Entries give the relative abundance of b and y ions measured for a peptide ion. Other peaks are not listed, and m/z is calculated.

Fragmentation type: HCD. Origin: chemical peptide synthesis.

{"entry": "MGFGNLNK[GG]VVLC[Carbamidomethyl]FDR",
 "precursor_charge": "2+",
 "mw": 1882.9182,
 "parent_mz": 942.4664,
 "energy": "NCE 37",
 "data": [[175.119, 65, "y1"], [189.069, 16, "b2"], [290.146, 10, "y2"], [336.138, 8, "b3"], [437.214, 22, "y3"], [597.245, 57, "y4"], [620.286, 8, "b6"], [710.329, 69, "y5"], [809.397, 98, "y6"], [908.466, 100, "y7"], [976.467, 8, "b8"], [1150.604, 43, "y8"], [1264.647, 63, "y9"], [1377.731, 23, "y10"], [1491.774, 9, "y11"], [1548.795, 10, "y12"]]}

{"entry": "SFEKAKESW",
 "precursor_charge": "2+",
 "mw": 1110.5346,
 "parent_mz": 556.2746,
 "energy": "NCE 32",
 "data": [[205.097, 97, "y1"], [235.108, 83, "b2"], [292.129, 74, "y2"], [364.150, 19, "b3"], [374.703, 10, "y6 2+"], [410.714, 13, "b7 2+"], [454.230, 13, "b8 2+"], [492.245, 14, "b4"], [512.759, 37, "y8 2+"], [549.267, 32, "y4"], [563.282, 34, "b5"], [620.304, 71, "y5"], [691.377, 19, "b6"], [748.399, 89, "y6"], [820.420, 37, "b7"], [877.441, 100, "y7"], [907.452, 32, "b8"]]}

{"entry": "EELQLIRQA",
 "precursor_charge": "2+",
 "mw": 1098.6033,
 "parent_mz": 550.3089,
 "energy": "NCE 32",
 "data": [[218.114, 4, "y2"], [259.092, 47, "b2"], [364.724, 2, "y6 2+"], [372.177, 9, "b3"], [374.215, 61, "y3"], [421.266, 3, "y7 2+"], [487.299, 68, "y4"], [500.235, 6, "b4"], [600.383, 100, "y5"], [613.319, 4, "b5"], [728.441, 64, "y6"], [841.525, 36, "y7"], [882.504, 4, "b7"], [970.568, 2, "y8"]]}

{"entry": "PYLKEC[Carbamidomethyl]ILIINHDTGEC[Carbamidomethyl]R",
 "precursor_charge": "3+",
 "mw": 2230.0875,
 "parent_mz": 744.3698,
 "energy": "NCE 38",
 "data": [[175.119, 23, "y1"], [261.123, 88, "b2"], [335.150, 44, "y2"], [374.207, 19, "b3"], [437.677, 18, "y7 2+"], [452.733, 8, "b7 2+"], [464.192, 2, "y3"], [494.699, 4, "y8 2+"], [502.302, 3, "b4"], [521.214, 12, "y4"], [607.783, 5, "y10 2+"], [622.261, 100, "y5"], [631.345, 3, "b5"], [664.325, 2, "y11 2+"], [737.288, 57, "y6"], [791.376, 7, "b6"], [800.882, 2, "y13 2+"], [865.403, 4, "y14 2+"], [874.347, 38, "y7"], [904.460, 19, "b7"], [929.451, 3, "y15 2+"], [988.390, 62, "y8"], [1017.544, 17, "b8"], [1101.474, 58, "y9"], [1214.558, 31, "y10"], [1327.642, 26, "y11"]]}

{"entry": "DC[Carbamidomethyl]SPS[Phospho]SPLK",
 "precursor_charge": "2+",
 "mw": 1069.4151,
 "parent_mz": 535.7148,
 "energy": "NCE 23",
 "data": [[147.113, 5, "y1"], [276.065, 57, "b2"], [354.670, 3, "y6 2+"], [357.250, 5, "y3"], [363.097, 22, "b3"], [398.186, 2, "y7 2+"], [478.201, 10, "y8 2+"], [611.280, 6, "y5"], [708.333, 75, "y6"], [795.365, 100, "y7"]]}

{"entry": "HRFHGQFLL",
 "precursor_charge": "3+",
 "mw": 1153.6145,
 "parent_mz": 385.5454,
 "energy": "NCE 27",
 "data": [[132.102, 19, "y1"], [245.186, 2, "y2"], [289.651, 3, "b4 2+"], [294.167, 2, "b2"], [318.162, 5, "b5 2+"], [382.191, 100, "b6 2+"], [455.725, 43, "b7 2+"], [512.267, 2, "b8 2+"], [578.295, 4, "b4"], [635.316, 6, "b5"], [763.375, 10, "b6"], [910.443, 3, "b7"]]}

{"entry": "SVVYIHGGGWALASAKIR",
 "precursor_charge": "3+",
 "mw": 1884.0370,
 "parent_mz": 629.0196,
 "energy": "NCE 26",
 "data": [[187.108, 25, "b2"], [286.176, 25, "b3"], [323.206, 12, "y6 2+"], [379.748, 12, "y7 2+"], [449.239, 19, "b4"], [487.335, 6, "y4"], [564.285, 12, "b11 2+"], [565.327, 6, "y11 2+"], [574.367, 31, "y5"], [593.838, 44, "y12 2+"], [620.827, 6, "b12 2+"], [645.404, 44, "y6"], [662.368, 100, "y13 2+"], [699.382, 12, "b6"], [718.910, 44, "y14 2+"], [758.488, 19, "y7"], [800.441, 62, "y15 2+"], [849.976, 75, "y16 2+"], [870.447, 6, "b9"], [1056.526, 12, "b10"], [1127.563, 25, "b11"]]}

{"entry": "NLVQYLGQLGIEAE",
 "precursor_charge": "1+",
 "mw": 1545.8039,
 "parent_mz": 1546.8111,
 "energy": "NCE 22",
 "data": [[228.134, 2, "b2"], [327.203, 3, "b3"], [455.261, 6, "b4"], [518.246, 2, "y5"], [618.325, 18, "b5"], [631.330, 7, "y6"], [731.409, 31, "b6"], [759.388, 12, "y7"], [788.430, 10, "b7"], [816.410, 36, "y8"], [916.489, 48, "b8"], [929.494, 21, "y9"], [1029.573, 100, "b9"], [1086.594, 43, "b10"], [1092.557, 16, "y10"], [1199.678, 61, "b11"], [1220.616, 17, "y11"], [1319.684, 4, "y12"], [1328.721, 38, "b12"], [1399.758, 24, "b13"]]}

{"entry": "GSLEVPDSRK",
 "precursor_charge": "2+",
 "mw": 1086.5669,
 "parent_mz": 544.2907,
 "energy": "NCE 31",
 "data": [[145.061, 1, "b2"], [258.145, 5, "b3"], [301.666, 5, "y5 2+"], [351.201, 4, "y6 2+"], [387.187, 25, "b4"], [390.246, 30, "y3"], [415.722, 2, "y7 2+"], [472.264, 5, "y8 2+"], [486.256, 4, "b5"], [505.273, 3, "y4"], [602.326, 100, "y5"], [701.394, 29, "y6"], [830.437, 19, "y7"], [943.521, 2, "y8"]]}

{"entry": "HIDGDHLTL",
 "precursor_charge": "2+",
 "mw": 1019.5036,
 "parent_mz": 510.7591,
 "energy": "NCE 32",
 "data": [[132.102, 19, "y1"], [233.150, 13, "y2"], [251.150, 24, "b2"], [338.146, 100, "b6 2+"], [394.688, 15, "b7 2+"], [445.212, 17, "b8 2+"], [538.226, 46, "b5"], [675.284, 54, "b6"], [770.368, 11, "y7"], [788.369, 9, "b7"], [883.452, 7, "y8"], [889.416, 6, "b8"]]}